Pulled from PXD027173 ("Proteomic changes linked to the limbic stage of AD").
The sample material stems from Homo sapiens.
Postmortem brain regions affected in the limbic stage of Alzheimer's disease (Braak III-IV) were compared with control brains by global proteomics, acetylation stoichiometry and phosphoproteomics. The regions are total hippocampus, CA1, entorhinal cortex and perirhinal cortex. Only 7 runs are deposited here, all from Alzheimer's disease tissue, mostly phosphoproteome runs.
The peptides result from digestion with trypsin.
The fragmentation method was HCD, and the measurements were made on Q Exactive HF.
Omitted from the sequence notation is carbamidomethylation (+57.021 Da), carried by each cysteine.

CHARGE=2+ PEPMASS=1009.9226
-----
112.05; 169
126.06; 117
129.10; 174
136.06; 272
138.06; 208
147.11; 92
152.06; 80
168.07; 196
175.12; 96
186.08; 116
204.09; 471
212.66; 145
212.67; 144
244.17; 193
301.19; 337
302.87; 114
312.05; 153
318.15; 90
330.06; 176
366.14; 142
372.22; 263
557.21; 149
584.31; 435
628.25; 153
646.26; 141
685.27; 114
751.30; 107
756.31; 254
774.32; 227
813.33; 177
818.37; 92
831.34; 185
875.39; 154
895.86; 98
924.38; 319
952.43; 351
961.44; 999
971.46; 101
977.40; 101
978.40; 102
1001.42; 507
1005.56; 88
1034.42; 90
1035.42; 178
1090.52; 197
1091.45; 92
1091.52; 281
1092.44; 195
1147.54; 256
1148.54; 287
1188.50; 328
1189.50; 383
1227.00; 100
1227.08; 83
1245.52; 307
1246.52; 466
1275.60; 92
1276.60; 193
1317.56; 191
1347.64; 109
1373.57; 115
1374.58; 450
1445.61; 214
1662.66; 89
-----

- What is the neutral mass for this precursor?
  Using (m/z − 1.00728) × 2, the mass is 2017.831 Da.

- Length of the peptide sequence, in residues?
  23 residues in total.

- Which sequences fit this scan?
  ATGGAGCAGAGPGGPES[Phospho]PDAGPK (99%)

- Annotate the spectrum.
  {"y13 M+1": 1246.52, "y6": 584.31, "y12 M+1": 1189.50, "y3": 301.19, "y12": 1188.50, "y13": 1245.52, "y13-H3PO4 M+1": 1148.54, "y4": 372.22, "y13-H3PO4": 1147.54, "b10-H2O": 756.31, "b10": 774.32, "y12-H3PO4": 1090.52, "y2": 244.17, "b11": 831.34, "b11-H2O": 813.33, "y1-H2O": 129.10, "b8-H2O": 628.25, "b7-H2O": 557.21, "b8": 646.26, "y15": 1373.57, "b9-H2O": 685.27, "y7": 751.30, "y9 M+1": 978.40, "y9": 977.40, "y11": 1091.45, "y1": 147.11, "y15-H3PO4": 1275.60, "y10": 1034.42}